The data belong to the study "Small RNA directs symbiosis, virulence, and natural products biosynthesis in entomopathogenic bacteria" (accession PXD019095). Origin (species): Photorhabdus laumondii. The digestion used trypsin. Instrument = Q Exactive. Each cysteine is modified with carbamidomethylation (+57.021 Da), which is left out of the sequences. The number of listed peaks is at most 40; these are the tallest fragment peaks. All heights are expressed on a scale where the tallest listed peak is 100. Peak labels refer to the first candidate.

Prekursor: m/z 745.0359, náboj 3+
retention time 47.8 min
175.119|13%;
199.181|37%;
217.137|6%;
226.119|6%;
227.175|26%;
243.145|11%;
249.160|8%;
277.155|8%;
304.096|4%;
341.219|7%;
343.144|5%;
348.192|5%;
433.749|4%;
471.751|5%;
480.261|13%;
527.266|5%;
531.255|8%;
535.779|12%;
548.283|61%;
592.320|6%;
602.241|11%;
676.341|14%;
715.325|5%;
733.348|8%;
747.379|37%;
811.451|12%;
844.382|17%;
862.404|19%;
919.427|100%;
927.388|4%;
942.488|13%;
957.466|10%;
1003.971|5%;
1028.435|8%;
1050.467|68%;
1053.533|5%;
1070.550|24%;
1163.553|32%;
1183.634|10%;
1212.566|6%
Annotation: 175.119 (y1 +R); 226.119 (y3(2+) +FE); 548.283 (y4 +P); 676.341 (y5 +Q); 747.379 (y6 +A); 862.404 (y7 +D); 919.427 (y8 +G); 1050.467 (y9 +M); 1163.553 (y10 +L); 1003.971 (y17(2+)); 227.175 (b2 +IL); 341.219 (b3 +N); 811.451 (b7); 942.488 (b8 +M); 471.751 (b8(2+)); 1070.550 (b9 +Q); 535.779 (b9(2+)); 1183.634 (b10 +L); 592.320 (b10(2+)); 531.255 (y4-17); 1053.533 (b9-17); 527.266 (b9-17(2+)); 199.181 (a2); 243.145 (int(NK)); 304.096 (int(MGD)); 343.144 (int(PMN)); 602.241 (int(PMNMQ)); 715.325 (int(PMNMQL))
Top hit: ILNKPMNMQLMGDAQPFER - very high, 99%
PTMs: none | Calculated monoisotopic mass: 2232.0854 Da | Precursor error: +0.2 ppm | Organism: Photorhabdus laumondii | Observed mass: 2232.086 Da | Residues the ladder does not order: K4-N7, F17-E18